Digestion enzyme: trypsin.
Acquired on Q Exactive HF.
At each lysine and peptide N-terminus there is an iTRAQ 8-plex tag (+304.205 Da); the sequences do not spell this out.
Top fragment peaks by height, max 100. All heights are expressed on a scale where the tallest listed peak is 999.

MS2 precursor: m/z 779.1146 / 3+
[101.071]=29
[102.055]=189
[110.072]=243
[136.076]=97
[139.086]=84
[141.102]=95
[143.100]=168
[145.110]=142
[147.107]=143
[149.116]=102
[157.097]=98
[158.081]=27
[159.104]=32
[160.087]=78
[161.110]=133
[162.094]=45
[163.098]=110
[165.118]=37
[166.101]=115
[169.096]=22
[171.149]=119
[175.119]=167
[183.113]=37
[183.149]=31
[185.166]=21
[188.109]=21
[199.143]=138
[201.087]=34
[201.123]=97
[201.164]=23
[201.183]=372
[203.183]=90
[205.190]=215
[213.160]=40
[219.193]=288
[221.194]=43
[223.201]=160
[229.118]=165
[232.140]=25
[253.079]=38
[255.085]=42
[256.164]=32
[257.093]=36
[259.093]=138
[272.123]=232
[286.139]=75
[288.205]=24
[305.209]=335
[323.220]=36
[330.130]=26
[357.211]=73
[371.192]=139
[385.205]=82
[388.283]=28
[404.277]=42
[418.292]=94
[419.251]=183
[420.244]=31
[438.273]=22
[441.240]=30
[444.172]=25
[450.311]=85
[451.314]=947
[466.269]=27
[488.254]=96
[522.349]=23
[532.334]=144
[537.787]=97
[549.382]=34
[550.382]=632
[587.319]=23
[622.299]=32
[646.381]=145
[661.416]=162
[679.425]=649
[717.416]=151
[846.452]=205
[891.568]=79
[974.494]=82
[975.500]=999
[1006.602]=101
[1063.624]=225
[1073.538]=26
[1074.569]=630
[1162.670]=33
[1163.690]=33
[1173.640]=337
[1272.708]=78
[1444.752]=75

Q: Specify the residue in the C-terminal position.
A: Lysine (K).

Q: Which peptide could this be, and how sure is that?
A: NINAEEVVVGDLVEVK
Assignment confidence: high

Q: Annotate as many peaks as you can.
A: 975.500 [b6], 451.314 [y1], 679.425 [y3], 550.382 [y2], 1074.569 [b7], 1173.640 [b8], 305.209 [whole tag], 272.123 [internal VGD], 1063.624 [y7], 846.452 [b5], 102.055 [E immonium], 419.251 [b1], 229.118 [internal EV], 661.416 [y3-H2O], 717.416 [b4], 646.381 [b3], 532.334 [b2], 371.192 [internal VVGD], 199.143 [internal VV], 259.093 [internal EE], 171.149 [internal VV-CO], 1006.602 [y6], 157.097 [internal VG], 201.123 [internal EV-CO], 385.205 [internal VGDL], 891.568 [y5], 1272.708 [b9], 286.139 [internal GDL], 1444.752 [b11], 213.160 [internal LV], 201.087 [internal AE], 256.164 [internal VVG], 330.130 [internal AEE], 444.172 [internal NAEE], 185.166 [internal LV-CO]

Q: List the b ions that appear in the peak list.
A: b1, b2, b3, b4, b5, b6, b7, b8, b9 and b11.

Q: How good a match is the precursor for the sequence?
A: The m/z should be 779.1158 in theory, so the error is -1.6 ppm.